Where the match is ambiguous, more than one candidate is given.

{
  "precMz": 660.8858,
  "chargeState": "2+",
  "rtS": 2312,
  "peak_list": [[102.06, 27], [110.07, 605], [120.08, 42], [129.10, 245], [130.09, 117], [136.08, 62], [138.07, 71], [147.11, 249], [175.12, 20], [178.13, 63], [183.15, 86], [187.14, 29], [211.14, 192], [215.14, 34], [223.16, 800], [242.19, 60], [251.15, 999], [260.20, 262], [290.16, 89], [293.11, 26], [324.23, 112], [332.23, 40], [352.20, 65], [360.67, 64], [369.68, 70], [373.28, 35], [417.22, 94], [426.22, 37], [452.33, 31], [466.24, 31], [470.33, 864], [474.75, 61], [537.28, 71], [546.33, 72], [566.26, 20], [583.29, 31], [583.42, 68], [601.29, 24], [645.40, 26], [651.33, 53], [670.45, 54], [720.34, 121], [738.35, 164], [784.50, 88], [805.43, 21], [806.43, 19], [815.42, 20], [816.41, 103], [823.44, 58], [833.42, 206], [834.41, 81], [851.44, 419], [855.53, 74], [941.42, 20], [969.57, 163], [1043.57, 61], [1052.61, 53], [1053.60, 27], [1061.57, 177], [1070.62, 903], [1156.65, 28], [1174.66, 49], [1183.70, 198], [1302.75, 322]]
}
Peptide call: HLTNANSLPLLK (almost certain)
PTMs: none | Monoisotopic mass: 1319.7561 Da | Backbone bonds with an ion: 11 of 11 | From protein: Protein SDS23 (SMACR_03525, A0A8S9A3Z6) | Protein positions: 337-348 | Protein's organism: Sordaria macrospora | Precursor neutral mass: 1319.757 Da
Labelled peaks: 110.07 [imm. H] | 129.10 [y1-H2O] | 130.09 [y1-NH3] | 147.11 [y1] | 183.15 [int LP-CO] | 187.14 [int LT-CO] | 211.14 [int LP] | 215.14 [int LT] | 223.16 [a2] | 242.19 [y2-H2O] | 251.15 [b2] | 260.20 [y2] | 324.23 [int LPL] | 352.20 [b3] | 360.67 [b7-H2O²⁺] | 369.68 [b7²⁺] | 373.28 [y3] | 417.22 [b8-H2O²⁺] | 426.22 [b8²⁺] | 452.33 [y4-H2O] | 466.24 [b4] | 470.33 [y4] | 474.75 [b9²⁺] | 537.28 [b5] | 583.42 [y5] | 651.33 [b6] | 670.45 [y6] | 720.34 [b7-H2O] | 738.35 [b7] | 784.50 [y7] | 823.44 [a8] | 833.42 [b8-H2O] | 834.41 [b8-NH3] | 851.44 [b8] | 855.53 [y8] | 969.57 [y9] | 1043.57 [b10-H2O] | 1052.61 [y10-H2O] | 1053.60 [y10-NH3] | 1061.57 [b10] | 1070.62 [y10] | 1156.65 [b11-H2O] | 1174.66 [b11] | 1183.70 [y11]

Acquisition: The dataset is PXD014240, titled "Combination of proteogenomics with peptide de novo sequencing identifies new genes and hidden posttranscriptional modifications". The biological material was derived from Sordaria macrospora. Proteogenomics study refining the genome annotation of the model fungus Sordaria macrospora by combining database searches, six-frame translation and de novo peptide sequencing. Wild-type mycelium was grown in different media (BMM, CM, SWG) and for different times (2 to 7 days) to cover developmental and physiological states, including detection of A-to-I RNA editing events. Conditions of this sample: strain: R19027 (wild type); genotype: wild type; genome: PRJNA391581; material: mycelium; time: 7 days; medium: BMM liquid medium; method: trypsin digestion, pH 8. Digestion of the proteins employed trypsin.